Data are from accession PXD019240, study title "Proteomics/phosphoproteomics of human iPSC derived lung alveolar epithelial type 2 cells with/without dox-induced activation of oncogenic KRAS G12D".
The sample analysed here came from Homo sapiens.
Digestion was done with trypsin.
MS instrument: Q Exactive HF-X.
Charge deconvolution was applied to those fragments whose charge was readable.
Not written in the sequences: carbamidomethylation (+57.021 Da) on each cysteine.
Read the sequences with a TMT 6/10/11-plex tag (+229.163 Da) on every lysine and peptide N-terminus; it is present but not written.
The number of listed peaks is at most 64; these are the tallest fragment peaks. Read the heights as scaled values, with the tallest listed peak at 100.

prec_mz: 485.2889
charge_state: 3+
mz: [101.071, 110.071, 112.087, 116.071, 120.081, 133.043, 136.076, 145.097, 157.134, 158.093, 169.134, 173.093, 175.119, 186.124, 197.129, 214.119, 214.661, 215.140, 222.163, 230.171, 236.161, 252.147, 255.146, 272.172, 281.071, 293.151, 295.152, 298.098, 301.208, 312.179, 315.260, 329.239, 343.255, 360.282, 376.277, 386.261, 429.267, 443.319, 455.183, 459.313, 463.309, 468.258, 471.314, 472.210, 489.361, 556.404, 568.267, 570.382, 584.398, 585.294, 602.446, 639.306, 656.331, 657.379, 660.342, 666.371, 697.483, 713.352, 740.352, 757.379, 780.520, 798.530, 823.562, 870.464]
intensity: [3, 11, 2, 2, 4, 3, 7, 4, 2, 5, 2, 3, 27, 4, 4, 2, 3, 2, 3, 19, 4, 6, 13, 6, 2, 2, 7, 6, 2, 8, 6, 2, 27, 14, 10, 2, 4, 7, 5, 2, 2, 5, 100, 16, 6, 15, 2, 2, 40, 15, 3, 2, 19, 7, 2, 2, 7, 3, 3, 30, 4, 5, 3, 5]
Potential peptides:
1. LQILTALCHR [confident, 99%]
PTMs: only the fixed ones
Molecular formula: C61[13C]4H113N18[15N]O16S
Explained intensity: 76%
Bonds covered: 9 of 9
Protein match: Tyrosine-protein kinase BAZ1B (BAZ1B, Q9UIG0)
Location: 746-755
Species: Homo sapiens
Peak assignments:
immonium Q 101.071
immonium H 110.071
immonium R-NH3 112.087
immonium C(cam) 133.043
int TA-CO 145.097
y1-NH3 158.093
int TA 173.093
y1 175.119
int LT-H2O 197.129
int LT 215.140
cleaved tag 230.171
y4^2+ 293.151
y2-NH3 295.152
int CH 298.098
y2 312.179
a1 315.260
b1 343.255
a2 443.319
y3-NH3 455.183
b2 471.314
y3 472.210
a3 556.404
y4-NH3 568.267
b3 584.398
y4 585.294
y5-NH3 639.306
y5 656.331
b4 697.483
y6-NH3 740.352
y6 757.379
b5-H2O 780.520
b5 798.530
y7 870.464